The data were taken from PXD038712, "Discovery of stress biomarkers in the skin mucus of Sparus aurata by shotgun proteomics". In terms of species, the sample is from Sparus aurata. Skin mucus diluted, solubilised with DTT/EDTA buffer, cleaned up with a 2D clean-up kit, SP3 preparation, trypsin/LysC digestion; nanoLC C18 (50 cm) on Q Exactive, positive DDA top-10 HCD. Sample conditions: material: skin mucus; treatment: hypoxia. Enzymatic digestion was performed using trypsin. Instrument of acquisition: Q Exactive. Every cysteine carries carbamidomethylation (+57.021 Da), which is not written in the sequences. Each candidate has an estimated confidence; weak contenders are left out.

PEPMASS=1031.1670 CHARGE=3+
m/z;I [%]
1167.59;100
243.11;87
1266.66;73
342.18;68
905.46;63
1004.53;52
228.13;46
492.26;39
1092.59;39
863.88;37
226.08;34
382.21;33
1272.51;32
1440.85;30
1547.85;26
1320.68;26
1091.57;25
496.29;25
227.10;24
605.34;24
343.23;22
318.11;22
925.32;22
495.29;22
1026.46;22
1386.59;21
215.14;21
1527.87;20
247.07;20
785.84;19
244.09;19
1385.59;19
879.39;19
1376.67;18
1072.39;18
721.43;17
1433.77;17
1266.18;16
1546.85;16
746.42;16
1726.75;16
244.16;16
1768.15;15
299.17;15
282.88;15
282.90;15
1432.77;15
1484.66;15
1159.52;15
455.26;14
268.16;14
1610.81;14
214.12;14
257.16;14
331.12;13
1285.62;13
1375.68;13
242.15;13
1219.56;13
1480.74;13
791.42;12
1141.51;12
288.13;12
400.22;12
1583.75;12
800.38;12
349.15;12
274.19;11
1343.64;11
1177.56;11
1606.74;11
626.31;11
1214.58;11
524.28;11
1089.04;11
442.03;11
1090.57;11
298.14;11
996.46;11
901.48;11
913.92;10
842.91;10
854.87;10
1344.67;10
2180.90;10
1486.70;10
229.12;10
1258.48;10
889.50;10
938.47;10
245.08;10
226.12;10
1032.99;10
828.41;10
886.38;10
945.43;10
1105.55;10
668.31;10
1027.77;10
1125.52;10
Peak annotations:
mz,ion
274.19,y2 +VR
492.26,y4 +SM
605.34,y5 +L
791.42,y6 +W
905.46,y7 +N
1004.53,y8 +V
1167.59,y9 +Y
1266.66,y10 +V
1480.74,y12 +DV
243.11,b2 +NQ
342.18,b3 +V
455.26,b4 +L
1726.75,b16
863.88,b16²⁺
257.16,y2-NH3
226.08,b2-NH3
524.28,b5-H2O
854.87,b16-H2O²⁺
Sequence: NQVLSIFGHDGQDAEDVVYVNWLSMVR (very strong, 99%)
Modified residues: none
Calculated mass: 3090.4869 Da
Share of listed intensity explained: 34%
Source protein: Dipeptidyl peptidase 3 (DPP3, A0A671VIP8)
Position in protein: 523-549
Organism: Sparus aurata
Neutral mass: 3090.479 Da
Order not shown by the fragments: N1-Q2, S5-E15, S24-M25, V26-R27